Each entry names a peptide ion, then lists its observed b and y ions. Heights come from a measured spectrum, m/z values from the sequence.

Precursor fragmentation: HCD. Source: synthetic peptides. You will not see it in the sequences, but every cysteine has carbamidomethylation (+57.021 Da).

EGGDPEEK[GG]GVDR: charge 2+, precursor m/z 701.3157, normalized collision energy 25
175.119 6 y1
290.146 6 y2
359.120 14 b4
389.214 2 y3
446.236 19 y4
522.259 100 y8 2+
579.773 7 y9 2+
585.215 2 b6
608.284 10 y10 2+
636.794 8 y11 2+
688.374 13 y5
714.258 5 b7
817.416 13 y6
956.396 6 b8
1043.512 49 y8
1112.485 3 b10
1227.512 2 b11

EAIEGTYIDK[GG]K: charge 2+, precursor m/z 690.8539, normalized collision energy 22
147.113 8 y1
201.087 31 b2
314.171 29 b3
443.214 17 b4
504.278 35 y3
534.272 10 y8 2+
590.814 50 y9 2+
617.362 29 y4
780.425 60 y5
881.473 24 y6
938.494 100 y7
1067.537 76 y8
1180.621 13 y9

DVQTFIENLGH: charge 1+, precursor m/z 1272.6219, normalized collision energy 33
156.077 94 y1
213.098 100 y2
215.103 16 b2
326.182 46 y3
343.161 56 b3
440.225 92 y4
444.209 97 b4
569.268 89 y5
591.277 54 b5
682.352 44 y6
704.361 43 b6
829.420 29 y7
833.404 29 b7
930.468 21 y8
947.447 10 b8
1058.526 3 y9
1060.531 30 b9
1117.552 2 b10
1157.595 6 y10

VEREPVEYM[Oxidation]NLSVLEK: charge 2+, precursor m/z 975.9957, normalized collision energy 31
147.113 80 y1
276.155 87 y2
385.219 30 b3
389.239 100 y3
488.308 37 y4
501.748 11 b8 2+
514.262 39 b4
575.266 26 b9 2+
611.315 10 b5
632.287 44 b10 2+
688.424 9 y6
688.829 43 b11 2+
710.383 37 b6
732.345 36 b12 2+
802.467 10 y7
839.426 87 b7
861.940 13 y14 2+
926.461 12 y15 2+
1002.489 48 b8
1112.566 9 y9
1149.525 23 b9
1263.567 19 b10
1376.651 13 b11
1463.683 16 b12
1562.752 28 b13
1675.836 16 b14

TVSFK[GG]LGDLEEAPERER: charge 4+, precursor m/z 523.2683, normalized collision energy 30
175.119 4 y1
201.123 25 b2
230.635 2 y3 2+
288.155 2 b3
343.683 2 y5 2+
376.860 1 y9 3+
379.201 11 y6 2+
443.723 13 y7 2+
460.263 2 y3
508.244 19 y8 2+
552.616 18 y13 3+
564.786 30 y9 2+
601.639 15 y14 3+
622.299 18 y10 2+
630.650 23 y15 3+
650.810 100 y11 2+
663.673 1 y16 3+
677.362 2 b5
686.358 2 y5
707.352 88 y12 2+
757.395 1 y6
828.421 41 y13 2+
901.955 1 y14 2+
945.471 1 y15 2+

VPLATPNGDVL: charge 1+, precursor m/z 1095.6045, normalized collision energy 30
197.128 9 b2
310.213 5 b3
381.250 18 b4
482.297 25 b5
517.262 4 y5
614.314 100 y6
715.362 21 y7
865.441 15 b9
964.510 14 b10
996.536 8 y10

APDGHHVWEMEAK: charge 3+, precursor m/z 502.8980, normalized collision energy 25
147.113 18 y1
169.097 15 b2
218.150 33 y2
284.124 3 b3
308.135 6 b6 2+
357.670 12 b7 2+
446.715 6 y7 2+
450.709 6 b8 2+
478.233 6 y4
515.245 12 y8 2+
580.751 6 b10 2+
583.774 9 y9 2+
607.276 12 y5
612.285 24 y10 2+
615.263 12 b6
645.272 21 b11 2+
669.798 100 y11 2+
680.791 3 b12 2+
714.332 3 b7
718.325 64 y12 2+
793.355 33 y6
892.423 9 y7
1029.482 6 y8

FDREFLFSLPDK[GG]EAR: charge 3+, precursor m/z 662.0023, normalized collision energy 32
175.119 4 y1
246.156 6 y2
375.199 2 y3
404.703 1 b6 2+
415.212 47 y6 2+
471.754 4 y7 2+
521.753 2 b8 2+
548.246 2 b4
617.337 14 y4
695.315 7 b5
732.363 13 y5
808.399 18 b6
829.416 100 y6
942.500 5 y7
955.467 7 b7
1029.532 10 y8
1042.499 24 b8
1155.583 10 b9
1176.601 2 y9

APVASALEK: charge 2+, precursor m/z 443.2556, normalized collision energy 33
147.113 32 y1
169.097 37 b2
268.166 13 b3
276.155 18 y2
339.203 5 b4
389.239 13 y3
407.737 45 y8 2+
426.235 7 b5
460.277 8 y4
547.309 28 y5
618.346 100 y6
717.414 66 y7
814.467 11 y8

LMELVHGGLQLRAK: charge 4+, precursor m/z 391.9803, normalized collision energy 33
147.113 4 y1
244.171 1 y4 2+
245.132 4 b2
308.200 1 y5 2+
327.198 10 y9 3+
360.221 3 y10 3+
364.742 2 y6 2+
374.174 7 b3
374.251 9 y3
393.253 1 y7 2+
421.764 14 y8 2+
487.335 28 y4
490.293 100 y9 2+
539.828 15 y10 2+
596.370 15 y11 2+
615.394 21 y5
660.891 17 y12 2+
728.478 4 y6
785.499 17 y7
842.521 72 y8
979.580 16 y9
1078.648 2 y10

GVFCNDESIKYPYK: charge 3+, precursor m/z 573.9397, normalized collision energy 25
147.113 2 y1
157.097 11 b2
304.166 3 b3
407.229 8 y3
449.755 1 y7 2+
514.277 3 y8 2+
570.292 5 y4
571.790 2 y9 2+
628.812 18 y10 2+
698.387 3 y5
708.827 45 y11 2+
782.361 100 y12 2+
811.471 1 y6
898.503 2 y7
1027.546 1 y8
1142.573 1 y9
1256.616 2 y10

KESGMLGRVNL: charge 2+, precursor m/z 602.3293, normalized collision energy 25
246.145 4 y2
258.145 11 b2
345.177 5 b3
402.198 2 b4
430.226 3 b8 2+
479.761 6 b9 2+
501.314 3 y4
533.239 9 b5
536.782 22 b10 2+
558.336 22 y5
646.323 11 b6
671.420 20 y6
802.460 9 y7
859.482 20 y8
946.514 100 y9
958.514 3 b9
1075.556 70 y10

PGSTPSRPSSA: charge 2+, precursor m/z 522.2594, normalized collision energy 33
155.081 27 b2
177.087 2 y2
242.114 15 b3
343.161 8 b4
351.182 6 y7 2+
361.172 6 y4
604.305 7 y6
683.347 4 b7
701.358 100 y7
802.405 15 y8
889.437 28 y9
946.459 64 y10